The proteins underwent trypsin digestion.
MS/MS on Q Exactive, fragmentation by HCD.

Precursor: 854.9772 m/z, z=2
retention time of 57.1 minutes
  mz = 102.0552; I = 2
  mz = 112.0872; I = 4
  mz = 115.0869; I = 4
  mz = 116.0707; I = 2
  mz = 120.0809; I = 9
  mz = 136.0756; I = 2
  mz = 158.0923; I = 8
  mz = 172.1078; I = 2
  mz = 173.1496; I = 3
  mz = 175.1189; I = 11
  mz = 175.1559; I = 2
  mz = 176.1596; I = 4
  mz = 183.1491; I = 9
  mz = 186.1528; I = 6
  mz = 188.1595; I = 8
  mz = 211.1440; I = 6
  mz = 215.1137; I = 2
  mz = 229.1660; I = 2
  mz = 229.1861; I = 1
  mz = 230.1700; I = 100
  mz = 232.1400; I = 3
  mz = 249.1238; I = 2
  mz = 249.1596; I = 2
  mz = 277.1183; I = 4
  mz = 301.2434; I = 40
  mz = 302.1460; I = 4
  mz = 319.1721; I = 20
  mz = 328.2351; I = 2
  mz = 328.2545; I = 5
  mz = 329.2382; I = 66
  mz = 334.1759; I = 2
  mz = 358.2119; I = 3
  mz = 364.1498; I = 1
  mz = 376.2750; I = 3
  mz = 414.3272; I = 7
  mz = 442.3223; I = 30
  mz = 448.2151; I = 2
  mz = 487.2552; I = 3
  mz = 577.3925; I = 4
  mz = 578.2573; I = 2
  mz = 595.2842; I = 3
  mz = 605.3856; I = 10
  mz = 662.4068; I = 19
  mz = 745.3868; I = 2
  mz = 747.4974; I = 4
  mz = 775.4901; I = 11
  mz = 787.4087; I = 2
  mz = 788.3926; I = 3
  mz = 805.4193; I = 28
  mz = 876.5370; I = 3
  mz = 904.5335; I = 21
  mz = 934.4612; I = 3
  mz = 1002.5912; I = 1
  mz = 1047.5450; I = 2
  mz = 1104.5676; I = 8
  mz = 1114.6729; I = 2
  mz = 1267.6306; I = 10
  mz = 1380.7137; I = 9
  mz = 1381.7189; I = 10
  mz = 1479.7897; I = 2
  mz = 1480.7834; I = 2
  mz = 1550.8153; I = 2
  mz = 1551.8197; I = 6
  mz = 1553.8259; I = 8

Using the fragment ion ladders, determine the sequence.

Precursor m/z 854.9772 at 2+ works out to 1707.940 Da neutral mass.

y fragments, read from the C-terminus, starting with one water and one proton (19.018):
y1 175.1189: +156.1011 = R
y2 232.1400: +57.0211 = G
y3 319.1721: +87.0321 = S
y4 448.2151: +129.0430 = E
y5 595.2842: +147.0691 = F
y7 805.4193: +210.1351 = maybe L/I + P; order not shown
y8 934.4612: +129.0419 = E
y9 1047.5450: +113.0838 = L/I
y10 1104.5676: +57.0226 = G
y11 1267.6306: +163.0630 = Y
y12 1380.7137: +113.0831 = L/I
From the last y ion up to MH+: 328.23 = V with the terminal +229.16

Reading the b ions from the N-terminus, with a proton (1.007) as the start:
b1 329.2382: +328.2309 = V with the terminal +229.16
b2 442.3223: +113.0841 = L/I
b3 605.3856: +163.0633 = Y
b4 662.4068: +57.0212 = G
b5 775.4901: +113.0833 = L/I
b6 904.5335: +129.0434 = E
b8 1114.6729: +210.1394 = maybe L/I + P; order not shown

Putting the steps together: [TMT6plex]-VLYGLE{210.1394}FESGR. This is not a full sequence. Each L may be isoleucine.

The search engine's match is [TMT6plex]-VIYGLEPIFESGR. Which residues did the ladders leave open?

210.1394 Da is PI, whose residues add up to 210.137.
Total: 1707.940 Da calculated, 1707.940 Da from the precursor.

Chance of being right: 0.99
Fragment annotation: {"175.1189": "y1", "232.1400": "y2", "319.1721": "y3", "448.2151": "y4", "595.2842": "y5", "805.4193": "y7", "934.4612": "y8", "1047.5450": "y9", "1104.5676": "y10", "1267.6306": "y11", "1380.7137": "y12", "329.2382": "b1", "442.3223": "b2", "605.3856": "b3", "662.4068": "b4", "775.4901": "b5", "904.5335": "b6", "1114.6729": "b8", "158.0923": "y1-NH3", "215.1137": "y2-NH3", "302.1460": "y3-NH3", "578.2573": "y5-NH3", "787.4087": "y7-H2O", "788.3926": "y7-NH3", "301.2434": "a1", "414.3272": "a2", "577.3925": "a3", "747.4974": "a5", "876.5370": "a6", "183.1491": "internal-PI-CO", "211.1440": "internal-PI", "249.1238": "internal-FE-CO", "277.1183": "internal-FE", "334.1759": "internal-IYG", "358.2119": "internal-PIF", "364.1498": "internal-FES", "487.2552": "internal-EPIF", "102.0552": "imm(E)", "112.0872": "imm(R-NH3)", "120.0809": "imm(F)", "136.0756": "imm(Y)", "230.1700": "cleaved tag", "1381.7189": "y12 isotope"}